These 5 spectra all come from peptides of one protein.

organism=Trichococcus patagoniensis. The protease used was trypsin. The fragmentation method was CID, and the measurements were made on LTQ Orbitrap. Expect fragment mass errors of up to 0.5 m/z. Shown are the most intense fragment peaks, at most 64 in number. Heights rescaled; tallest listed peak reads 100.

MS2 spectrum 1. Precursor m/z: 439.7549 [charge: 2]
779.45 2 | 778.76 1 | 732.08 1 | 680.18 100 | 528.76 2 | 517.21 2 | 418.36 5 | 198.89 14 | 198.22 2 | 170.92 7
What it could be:
- VVYDAAIK (confidence 0.99)
Peak identities: 680.18 = y6, 198.89 = b2, 170.92 = a2, 779.45 = y7, 517.21 = y5

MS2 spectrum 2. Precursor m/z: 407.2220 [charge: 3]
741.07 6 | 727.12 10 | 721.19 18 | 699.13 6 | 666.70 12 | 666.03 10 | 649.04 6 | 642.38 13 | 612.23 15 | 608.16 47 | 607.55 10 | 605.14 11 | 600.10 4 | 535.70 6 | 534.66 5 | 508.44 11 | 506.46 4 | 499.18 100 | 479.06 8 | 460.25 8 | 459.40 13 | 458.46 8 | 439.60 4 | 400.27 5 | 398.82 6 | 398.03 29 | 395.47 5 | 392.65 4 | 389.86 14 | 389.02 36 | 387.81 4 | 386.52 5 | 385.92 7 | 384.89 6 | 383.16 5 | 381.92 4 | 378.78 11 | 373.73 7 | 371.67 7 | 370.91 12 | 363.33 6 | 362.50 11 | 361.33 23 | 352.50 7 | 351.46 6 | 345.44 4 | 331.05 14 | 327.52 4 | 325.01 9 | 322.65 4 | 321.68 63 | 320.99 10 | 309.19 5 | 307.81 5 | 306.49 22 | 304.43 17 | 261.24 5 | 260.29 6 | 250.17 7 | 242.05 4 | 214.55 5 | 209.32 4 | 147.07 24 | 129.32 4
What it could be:
- RNDLIEQFGK (confidence 0.99)
Peak identities: 499.18 = b4, 608.16 = y5, 147.07 = y1, 361.33 = y6++, 306.49 = b5++, 721.19 = y6, 304.43 = y5++, 612.23 = b5, 479.06 = y4

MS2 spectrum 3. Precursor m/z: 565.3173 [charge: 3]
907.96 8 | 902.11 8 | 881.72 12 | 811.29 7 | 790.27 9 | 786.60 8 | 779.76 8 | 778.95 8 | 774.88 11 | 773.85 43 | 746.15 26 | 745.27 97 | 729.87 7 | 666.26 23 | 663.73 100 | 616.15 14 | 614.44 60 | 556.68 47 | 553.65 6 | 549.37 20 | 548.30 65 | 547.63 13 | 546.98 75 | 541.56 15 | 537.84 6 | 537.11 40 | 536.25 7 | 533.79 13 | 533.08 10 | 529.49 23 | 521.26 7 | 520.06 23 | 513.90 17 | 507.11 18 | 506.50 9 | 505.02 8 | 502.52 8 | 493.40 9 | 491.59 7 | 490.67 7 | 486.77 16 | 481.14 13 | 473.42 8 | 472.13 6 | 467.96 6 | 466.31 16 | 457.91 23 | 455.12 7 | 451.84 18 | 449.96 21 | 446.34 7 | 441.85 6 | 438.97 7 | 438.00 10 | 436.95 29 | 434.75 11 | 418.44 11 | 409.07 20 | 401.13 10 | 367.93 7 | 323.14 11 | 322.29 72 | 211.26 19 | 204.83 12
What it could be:
- FGYVDVVIEQLKQR (confidence 0.99)
Peak identities: 663.73 = y11++, 745.27 = y12++, 614.44 = y10++, 556.68 = y9++, 773.85 = y13++, 457.91 = y7++

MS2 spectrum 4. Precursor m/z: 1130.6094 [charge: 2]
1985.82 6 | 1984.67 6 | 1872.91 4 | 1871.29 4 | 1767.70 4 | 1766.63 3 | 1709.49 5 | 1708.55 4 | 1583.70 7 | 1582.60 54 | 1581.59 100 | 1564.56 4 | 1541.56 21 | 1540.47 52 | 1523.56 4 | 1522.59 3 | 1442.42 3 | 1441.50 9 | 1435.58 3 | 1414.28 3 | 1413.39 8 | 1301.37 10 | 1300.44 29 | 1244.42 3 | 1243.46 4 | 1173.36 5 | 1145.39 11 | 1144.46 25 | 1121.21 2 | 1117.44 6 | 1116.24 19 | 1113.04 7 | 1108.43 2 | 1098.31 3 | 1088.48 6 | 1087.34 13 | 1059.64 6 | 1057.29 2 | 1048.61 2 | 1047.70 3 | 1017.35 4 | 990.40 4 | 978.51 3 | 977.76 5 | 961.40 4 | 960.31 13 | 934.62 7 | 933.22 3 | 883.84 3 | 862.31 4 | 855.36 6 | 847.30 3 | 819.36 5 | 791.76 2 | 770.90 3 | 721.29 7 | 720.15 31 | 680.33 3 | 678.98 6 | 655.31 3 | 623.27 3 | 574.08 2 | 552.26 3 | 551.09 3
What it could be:
- AAYSTGKPALGVGPGNVPAYIEK (confidence 0.99)
Peak identities: 1581.59 = y16, 1582.60 = y16 isotope, 1540.47 = b17, 720.15 = y6, 1300.44 = y13, 1144.46 = y11, 1541.56 = b17 isotope, 1116.24 = b12, 960.31 = b10, 1087.34 = y10, 1145.39 = y11 isotope, 1301.37 = y13 isotope, 1441.50 = b16, 1413.39 = y14, 721.29 = y6 isotope, 1117.44 = b12 isotope, 1984.67 = b21, 1088.48 = y10 isotope, 1985.82 = b21 isotope, 678.98 = b7, 1173.36 = b13, 977.76 = y20++, 1523.56 = b17-NH3, 961.40 = b10 isotope, 1243.46 = y12, 1564.56 = y16-NH3, 1017.35 = b11, 1708.55 = b19, 990.40 = y9, 552.26 = y4, 1244.42 = y12 isotope, 847.30 = b9, 551.09 = b6, 1098.31 = b12-H2O, 883.84 = y18++, 623.27 = y5, 1414.28 = y14 isotope, 1522.59 = b17-H2O, 1442.42 = b16 isotope, 1766.63 = y18, 933.22 = y8

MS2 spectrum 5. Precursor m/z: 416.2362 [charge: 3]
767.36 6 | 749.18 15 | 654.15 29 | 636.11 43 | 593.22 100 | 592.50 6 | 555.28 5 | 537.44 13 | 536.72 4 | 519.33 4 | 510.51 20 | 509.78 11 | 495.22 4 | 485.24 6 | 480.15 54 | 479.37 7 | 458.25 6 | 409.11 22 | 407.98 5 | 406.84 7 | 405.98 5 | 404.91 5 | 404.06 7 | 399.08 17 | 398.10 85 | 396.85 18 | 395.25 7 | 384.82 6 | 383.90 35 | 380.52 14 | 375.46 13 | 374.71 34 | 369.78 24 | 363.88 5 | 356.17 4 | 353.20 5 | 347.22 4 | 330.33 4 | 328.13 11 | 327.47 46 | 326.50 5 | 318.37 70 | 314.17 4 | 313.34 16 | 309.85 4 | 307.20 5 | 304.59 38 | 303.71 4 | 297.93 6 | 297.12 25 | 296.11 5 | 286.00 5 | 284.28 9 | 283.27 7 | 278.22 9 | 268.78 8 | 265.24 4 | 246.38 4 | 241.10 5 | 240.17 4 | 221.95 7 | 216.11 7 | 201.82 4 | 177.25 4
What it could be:
- EKLSPVLAMMK (confidence 0.99)
Peak identities: 593.22 = y5, 480.15 = y4, 327.47 = b6++, 383.90 = b7++, 297.12 = y5++, 409.11 = y3, 278.22 = b5++ or y2, 395.25 = y7++, 458.25 = b4, 767.36 = b7, 485.24 = b9++, 555.28 = b5, 495.22 = y9++

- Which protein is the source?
  Aldehyde-alcohol dehydrogenase (C8U37_1337, A0A2T5I843).

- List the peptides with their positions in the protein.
  VVYDAAIK (164-171), AAYSTGKPALGVGPGNVPAYIEK (213-235), EKLSPVLAMMK (349-359), RNDLIEQFGK (389-398), FGYVDVVIEQLKQR (500-513).

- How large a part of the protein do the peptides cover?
  8%, that is 66 of 867 residues.